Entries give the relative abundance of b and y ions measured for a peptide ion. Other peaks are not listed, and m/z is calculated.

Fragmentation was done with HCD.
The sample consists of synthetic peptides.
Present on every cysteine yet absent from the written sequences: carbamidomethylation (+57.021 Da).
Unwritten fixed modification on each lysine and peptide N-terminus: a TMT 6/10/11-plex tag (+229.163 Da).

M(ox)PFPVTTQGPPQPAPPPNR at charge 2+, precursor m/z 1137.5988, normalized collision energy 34
175.119 10 y1
377.206 100 b1
386.215 7 y3
474.258 3 b2
483.267 16 y4
535.791 4 y10++
564.301 5 y11++
580.320 94 y5
621.327 32 b3
651.357 4 y6
748.410 37 y7
817.448 10 b5
827.439 15 y16++
876.469 2 y8
900.973 2 y17++
918.496 6 b6
949.500 20 y18++
973.521 7 y9
1019.543 3 b7
1070.574 33 y10
1127.596 31 y11
1147.602 5 b8
1204.623 5 b9
1255.654 11 y12
1356.702 17 y13
1457.750 20 y14
1526.787 3 b12
1556.818 3 y15
1653.871 31 y16
1694.877 3 b14
1897.992 17 y18

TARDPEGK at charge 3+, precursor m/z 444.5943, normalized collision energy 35
279.682 14 b3++
330.200 46 y4++
331.218 3 b1
337.195 100 b4++
376.276 17 y1
387.713 9 y5++
402.255 7 b2
433.297 47 y2
450.243 11 b6++
501.283 6 y7++
562.340 17 y3
659.393 67 y4
673.383 3 b4
774.419 6 y5

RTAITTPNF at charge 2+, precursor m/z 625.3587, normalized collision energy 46
166.086 54 y1
280.129 71 y2
336.224 25 b4++
377.182 47 y3
386.271 78 b1
386.748 62 b5++
437.271 30 b6++
485.798 7 b7++
487.319 26 b2
558.356 100 b3
671.440 68 b4
772.488 56 b5
873.536 28 b6

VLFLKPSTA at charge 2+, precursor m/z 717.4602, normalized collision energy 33
191.103 1 y2
329.239 48 b1
375.187 12 y4
442.323 27 b2
530.370 100 b5++
578.897 2 b6++
589.391 17 b3
622.413 14 b7++
672.936 18 b8++
702.475 17 b4
732.445 17 y5
845.529 9 y6
992.598 12 y7
1059.733 5 b5
1105.682 18 y8

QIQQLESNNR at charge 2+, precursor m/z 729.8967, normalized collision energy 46
175.119 63 y1
289.162 12 y2
358.229 100 b1
403.205 6 y3
471.313 42 b2
490.237 30 y4
599.371 40 b3
619.279 6 y5
727.430 30 b4
732.363 6 y6
840.514 6 b5
860.422 5 y7
969.557 3 b6
988.481 3 y8
1101.565 5 y9
1284.675 3 b9

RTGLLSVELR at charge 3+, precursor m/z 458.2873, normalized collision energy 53
175.119 100 y1
193.639 9 b1++
244.163 4 b2++
272.674 15 b3++
288.203 61 y2
329.216 12 b4++
385.758 8 b5++
386.271 11 b1
417.246 7 y3
429.274 7 b6++
487.319 2 b2
516.314 5 y4
544.340 6 b3
603.346 11 y5
657.424 7 b4
716.430 2 y6
770.509 2 b5
857.541 2 b6

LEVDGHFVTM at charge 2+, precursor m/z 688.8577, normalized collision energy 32
251.106 5 y2
343.254 2 b1
440.740 100 b6++
472.297 2 b2
514.274 56 b7++
563.808 18 b8++
571.365 4 b3
614.332 5 b9++
686.392 14 b4
743.414 38 b5
880.473 22 b6
1027.541 4 b7

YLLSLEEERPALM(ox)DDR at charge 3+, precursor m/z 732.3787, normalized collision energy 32
175.119 45 y1
290.146 100 y2
393.234 15 b1
405.173 3 y3
417.195 3 y7++
495.245 5 y8++
506.318 11 b2
559.767 14 y9++
619.402 13 b3
624.288 6 y10++
681.877 21 b9++
706.434 12 b4
765.922 3 b11++
788.867 1 y13++
819.518 7 b5
822.464 7 b12++
833.382 10 y7
845.409 2 y14++
895.982 2 b13++
901.951 3 y15++
948.560 14 b6
953.495 36 b14++
1011.009 15 b15++
1077.603 13 b7
1206.646 6 b8

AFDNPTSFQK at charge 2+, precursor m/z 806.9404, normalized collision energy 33
301.207 35 b1
376.276 35 y1
448.276 18 b2
504.334 21 y2
563.303 100 b3
651.403 15 y3
677.346 38 b4
738.435 18 y4
774.398 6 b5
839.482 6 y5
875.446 6 b6
936.535 35 y6
962.478 6 b7
1050.578 26 y7
1109.547 3 b8
1165.605 3 y8
1237.605 3 b9
1312.673 6 y9

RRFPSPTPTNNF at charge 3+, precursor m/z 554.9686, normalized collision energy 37
166.086 23 y1
280.129 4 y2
386.271 2 b1
437.266 2 b5++
485.793 2 b6++
536.317 65 b7++
542.372 2 b2
584.843 3 b8++
635.367 37 b9++
689.441 1 b3
692.388 100 b10++
749.410 33 b11++

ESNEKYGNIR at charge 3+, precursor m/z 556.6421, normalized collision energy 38
175.119 69 y1
288.203 7 y2
359.213 20 b1
402.246 3 y3
446.245 8 b2
459.267 8 y4
490.298 25 y6++
523.798 57 b5++
554.819 8 y7++
560.288 12 b3
605.329 24 b6++
611.841 8 y8++
622.331 11 y5
633.840 34 b7++
655.357 41 y9++
689.330 12 b4
690.862 100 b8++
747.404 44 b9++